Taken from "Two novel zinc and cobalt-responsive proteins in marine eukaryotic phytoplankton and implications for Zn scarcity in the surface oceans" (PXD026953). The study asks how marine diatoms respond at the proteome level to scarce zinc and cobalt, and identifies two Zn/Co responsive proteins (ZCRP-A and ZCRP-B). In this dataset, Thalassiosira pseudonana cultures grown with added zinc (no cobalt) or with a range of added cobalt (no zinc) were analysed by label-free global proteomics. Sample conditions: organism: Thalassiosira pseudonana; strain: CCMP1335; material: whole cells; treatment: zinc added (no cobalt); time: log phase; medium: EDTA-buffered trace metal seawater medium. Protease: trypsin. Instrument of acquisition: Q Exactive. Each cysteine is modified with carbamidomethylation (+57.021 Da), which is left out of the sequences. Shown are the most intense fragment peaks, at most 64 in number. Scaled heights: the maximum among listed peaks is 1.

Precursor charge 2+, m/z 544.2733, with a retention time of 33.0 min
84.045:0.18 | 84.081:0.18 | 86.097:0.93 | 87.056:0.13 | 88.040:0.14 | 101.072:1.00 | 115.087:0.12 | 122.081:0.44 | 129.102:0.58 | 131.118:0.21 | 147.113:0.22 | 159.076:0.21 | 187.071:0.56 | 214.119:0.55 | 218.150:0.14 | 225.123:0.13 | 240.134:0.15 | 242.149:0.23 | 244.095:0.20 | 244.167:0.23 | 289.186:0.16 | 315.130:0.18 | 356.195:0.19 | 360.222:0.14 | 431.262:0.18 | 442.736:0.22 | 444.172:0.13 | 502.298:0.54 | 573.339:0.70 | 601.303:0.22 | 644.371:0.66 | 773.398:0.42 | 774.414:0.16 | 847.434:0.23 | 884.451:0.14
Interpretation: ADQEAAAAAAAK (confident, 99%)
Modifications: none
Formula: C44H74N14O18
Bond coverage: 10 of 11
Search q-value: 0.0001
What each peak is:
101.072  immonium Q
573.339  y7+
644.371  y8+
129.102  y1-H2O+
187.071  b2+
214.119  internal-AAA
502.298  y6+
147.113  y1+
159.076  a2+
431.262  y5+
84.045  immonium E-H2O
315.130  b3+
84.081  immonium K-NH3
289.186  y3+
360.222  y4+
218.150  y2+
88.040  immonium D
884.451  y10-NH3+
444.172  b4+